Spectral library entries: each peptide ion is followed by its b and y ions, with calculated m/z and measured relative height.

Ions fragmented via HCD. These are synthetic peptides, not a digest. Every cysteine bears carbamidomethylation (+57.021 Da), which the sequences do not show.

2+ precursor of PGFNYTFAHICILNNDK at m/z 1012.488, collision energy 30
147.11;23 y1,
155.08;18 b2,
262.14;19 y2,
302.15;32 b3,
376.18;24 y3,
416.19;64 b4,
490.23;93 y4,
579.26;62 b5,
603.31;100 y5,
654.80;49 b11++,
861.92;21 y14++,
876.42;94 y7,
939.44;25 b16++,
989.51;31 y8,
1035.47;93 b9,
1126.57;84 y9,
1148.55;30 b10,
1197.60;71 y10,
1308.58;47 b11,
1344.67;67 y11,
1421.67;23 b12,
1445.72;67 y12,
1608.78;23 y13

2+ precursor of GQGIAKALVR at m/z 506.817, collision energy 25
175.12;24 y1,
186.09;50 b2,
243.11;43 b3,
274.19;6 y2,
293.71;1 y5++,
329.22;4 y6++,
356.19;18 b4,
385.77;12 y7++,
387.27;8 y3,
414.28;100 y8++,
427.23;7 b5,
458.31;33 y4,
478.31;10 y9++,
555.32;2 b6,
586.40;28 y5,
626.36;4 b7,
657.44;77 y6,
739.45;3 b8,
770.52;6 y7,
827.55;48 y8,
838.51;7 b9

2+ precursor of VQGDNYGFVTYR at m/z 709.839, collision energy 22
175.12;5 y1,
228.13;64 b2,
285.16;6 b3,
338.18;6 y2,
400.18;7 b4,
439.23;24 y3,
514.23;5 b5,
538.30;15 y4,
596.28;2 y10++,
660.30;34 y11++,
677.29;8 b6,
685.37;7 y5,
734.31;2 b7,
742.39;34 y6,
881.38;6 b8,
905.45;17 y7,
980.45;5 b9,
1019.49;12 y8,
1081.49;1 b10,
1134.52;6 y9,
1191.54;100 y10,
1319.60;2 y11

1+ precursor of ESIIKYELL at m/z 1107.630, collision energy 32
217.08;17 b2,
245.19;4 y2,
330.17;100 b3,
443.25;33 b4,
571.34;9 b5,
665.39;45 y5,
734.41;57 b6,
778.47;15 y6,
863.45;62 b7,
976.53;27 b8